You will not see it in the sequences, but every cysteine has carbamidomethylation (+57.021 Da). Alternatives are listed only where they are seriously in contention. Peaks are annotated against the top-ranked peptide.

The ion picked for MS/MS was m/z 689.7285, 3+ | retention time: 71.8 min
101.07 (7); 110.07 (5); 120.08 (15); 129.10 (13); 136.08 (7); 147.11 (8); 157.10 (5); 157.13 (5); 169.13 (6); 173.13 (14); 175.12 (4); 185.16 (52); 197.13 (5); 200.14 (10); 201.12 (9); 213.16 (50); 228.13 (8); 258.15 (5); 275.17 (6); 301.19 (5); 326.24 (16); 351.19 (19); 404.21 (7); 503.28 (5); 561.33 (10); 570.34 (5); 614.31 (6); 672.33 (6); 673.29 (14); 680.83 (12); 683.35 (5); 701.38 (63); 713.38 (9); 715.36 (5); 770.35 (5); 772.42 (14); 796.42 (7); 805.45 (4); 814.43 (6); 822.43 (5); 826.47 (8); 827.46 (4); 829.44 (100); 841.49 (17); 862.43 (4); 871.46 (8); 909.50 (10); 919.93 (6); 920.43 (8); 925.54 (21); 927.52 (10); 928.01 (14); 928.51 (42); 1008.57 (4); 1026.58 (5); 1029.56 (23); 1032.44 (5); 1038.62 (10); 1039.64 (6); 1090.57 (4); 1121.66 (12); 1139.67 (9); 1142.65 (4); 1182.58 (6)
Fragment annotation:
129.10	y_1-H2O
147.11	y_1
157.10	int(VG)
185.16	a_2
200.14	y_2-H2O
201.12	y_2-NH3
213.16	b_2
228.13	int(VGA)
258.15	y_3-NH3
275.17	y_3
326.24	b_3
351.19	y_7^2+
404.21	y_4
503.28	y_5
561.33	b_11-H2O^2+
570.34	b_11^2+
701.38	y_7
772.42	y_8
829.44	y_9
871.46	y_18^2+
925.54	b_9
928.01	y_19^2+
928.51	y_10
1029.56	y_11
1038.62	b_10
1121.66	b_11-H2O
1139.67	b_11
1142.65	y_12
Top candidate: VLLVDKEGAITVGAPTVEGAK - near certain
PTMs: none; Chemical formula: C92H159N23O30; Theoretical neutral mass: 2066.1623 Da; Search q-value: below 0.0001; Protein's organism: Bacteroides intestinalis; Neutral mass: 2066.164 Da

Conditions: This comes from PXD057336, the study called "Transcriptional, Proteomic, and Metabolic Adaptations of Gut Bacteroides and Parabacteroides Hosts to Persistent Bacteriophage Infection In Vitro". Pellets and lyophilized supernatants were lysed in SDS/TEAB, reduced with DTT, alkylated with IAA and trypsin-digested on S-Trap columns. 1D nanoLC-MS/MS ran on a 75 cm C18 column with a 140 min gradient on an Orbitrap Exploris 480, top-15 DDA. The proteins underwent trypsin digestion. Note that the data were acquired on Orbitrap Exploris 480 with HCD fragmentation.